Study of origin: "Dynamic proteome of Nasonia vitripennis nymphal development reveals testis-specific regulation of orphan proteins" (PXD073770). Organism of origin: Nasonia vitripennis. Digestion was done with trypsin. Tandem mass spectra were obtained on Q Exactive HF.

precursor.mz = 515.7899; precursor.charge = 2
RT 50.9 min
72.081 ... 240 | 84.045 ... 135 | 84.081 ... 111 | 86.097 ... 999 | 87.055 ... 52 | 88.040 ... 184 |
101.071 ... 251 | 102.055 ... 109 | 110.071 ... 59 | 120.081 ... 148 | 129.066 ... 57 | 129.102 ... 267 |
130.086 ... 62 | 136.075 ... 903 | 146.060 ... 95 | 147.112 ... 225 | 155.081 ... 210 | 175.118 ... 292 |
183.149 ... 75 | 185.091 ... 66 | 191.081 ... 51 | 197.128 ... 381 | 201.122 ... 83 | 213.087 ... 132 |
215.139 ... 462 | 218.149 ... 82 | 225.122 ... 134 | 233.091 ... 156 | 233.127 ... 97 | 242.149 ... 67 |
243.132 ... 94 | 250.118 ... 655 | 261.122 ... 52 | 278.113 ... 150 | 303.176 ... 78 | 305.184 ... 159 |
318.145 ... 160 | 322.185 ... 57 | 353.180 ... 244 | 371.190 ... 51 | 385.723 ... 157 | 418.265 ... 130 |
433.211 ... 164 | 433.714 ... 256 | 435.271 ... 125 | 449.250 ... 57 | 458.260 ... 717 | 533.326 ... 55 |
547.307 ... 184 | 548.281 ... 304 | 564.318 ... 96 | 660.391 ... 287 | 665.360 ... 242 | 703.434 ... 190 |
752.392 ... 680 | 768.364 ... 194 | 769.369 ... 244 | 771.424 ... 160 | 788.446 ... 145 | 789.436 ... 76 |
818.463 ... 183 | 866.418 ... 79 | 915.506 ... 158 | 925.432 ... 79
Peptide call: EIQLELSAK [90%]
PTMs: none
Formula: C45H79N11O16
Calculated monoisotopic mass: 1029.5706 Da
Precursor mass error: -5.2 ppm
Matched intensity: 36%
Bonds covered: 7 of 8
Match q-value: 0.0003
Protein: Microtubule-actin cross-linking factor 1 (A0A7M7Q4I4)
Residues: 7262-7270
Neutral mass: 1029.565 Da
Labelled peaks: y1 147.112 | y2 218.149 | y3 305.184 | y4 418.265 | y5 547.307 | y6 660.391 | y7 788.446 | b2 243.132 | b3 371.190 | y1-H2O 129.102 | y1-NH3 130.086 | y2-NH3 201.122 | y6-NH3++ 322.185 | y7-NH3 771.424 | y7-H2O++ 385.723 | b2-H2O 225.122 | b3-H2O 353.180 | a1 102.055 | a2 215.139 | imm(E-H2O) 84.045 | imm(K-NH3) 84.081 | imm(L/I) 86.097 | imm(Q) 101.071
Looks chimeric with: IPDGLTVSVK, charge 2, m/z 514.80; its peaks: y5 533.326 | y7 703.434 | y8 818.463 | y9 915.506